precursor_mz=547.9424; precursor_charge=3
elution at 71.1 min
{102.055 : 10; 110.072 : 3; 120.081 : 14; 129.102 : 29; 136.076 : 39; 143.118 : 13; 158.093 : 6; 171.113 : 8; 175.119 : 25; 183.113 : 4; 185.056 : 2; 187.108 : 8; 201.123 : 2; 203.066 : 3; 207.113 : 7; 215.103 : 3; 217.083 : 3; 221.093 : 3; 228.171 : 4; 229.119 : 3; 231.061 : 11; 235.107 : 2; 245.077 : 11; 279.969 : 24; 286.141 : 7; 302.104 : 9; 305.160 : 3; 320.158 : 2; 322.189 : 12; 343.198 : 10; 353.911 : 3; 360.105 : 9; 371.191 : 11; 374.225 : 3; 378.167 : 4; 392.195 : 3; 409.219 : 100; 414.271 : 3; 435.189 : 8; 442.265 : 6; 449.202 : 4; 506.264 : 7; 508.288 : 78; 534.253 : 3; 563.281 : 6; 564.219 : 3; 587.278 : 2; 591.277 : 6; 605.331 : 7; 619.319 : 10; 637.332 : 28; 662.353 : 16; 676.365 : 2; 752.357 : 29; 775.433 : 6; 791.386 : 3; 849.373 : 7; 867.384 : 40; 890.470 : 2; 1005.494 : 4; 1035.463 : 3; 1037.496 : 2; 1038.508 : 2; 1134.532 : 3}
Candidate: VKDVYGLDDEVSFR - very strong
Chemical formula: C73H112N18O25
Error: +0.5 ppm
Share of listed intensity explained: 83%
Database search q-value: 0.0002
Neutral mass: 1640.805 Da
Order not shown by the fragments: V1-K2
Peak assignments:
| m/z | ion |
|---|---|
| 175.119 | y(1) +R |
| 322.189 | y(2) +F |
| 409.219 | y(3) +S |
| 508.288 | y(4) +V |
| 637.332 | y(5) +E |
| 752.357 | y(6) +D |
| 867.384 | y(7) +D |
| 1037.496 | y(9) +GL |
| 228.171 | b(2) +VK |
| 343.198 | b(3) +D |
| 442.265 | b(4) +V |
| 605.331 | b(5) +Y |
| 662.353 | b(6) +G |
| 775.433 | b(7) +L |
| 890.470 | b(8) +D |
| 1005.494 | b(9) +D |
| 1134.532 | b(10) +E |
| 158.093 | y(1)-NH3 |
| 305.160 | y(2)-NH3 |
| 392.195 | y(3)-NH3 |
| 619.319 | y(5)-H2O |
| 849.373 | y(7)-H2O |
| 414.271 | a(4) |
| 143.118 | internal GL-CO |
| 171.113 | internal GL |
| 187.108 | internal VS |
| 201.123 | internal LD-CO |
| 203.066 | internal DD-CO |
| 207.113 | internal SF-CO |
| 215.103 | internal DV |
| 217.083 | internal DE-CO |
| 221.093 | internal YG |
| 229.119 | internal LD |
| 231.061 | internal DD |
| 235.107 | internal SF |
| 245.077 | internal DE |
| 286.141 | internal GLD |
| 360.105 | internal DDE |
| 378.167 | internal DVY |
| 435.189 | internal DVYG |
| 449.202 | internal YGLD |
| 506.264 | internal KDVY |
| 102.055 | imm. E |
| 120.081 | imm. F |
| 136.076 | imm. Y |
| 1038.508 | y(9) M+1 |

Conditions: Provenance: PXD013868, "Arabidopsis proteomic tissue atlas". The sample was sourced from Arabidopsis thaliana. Recorded for this sample: strain: Columbia-0; genotype: wild type. The sample was digested using trypsin. These are HCD spectra acquired on Q Exactive HF.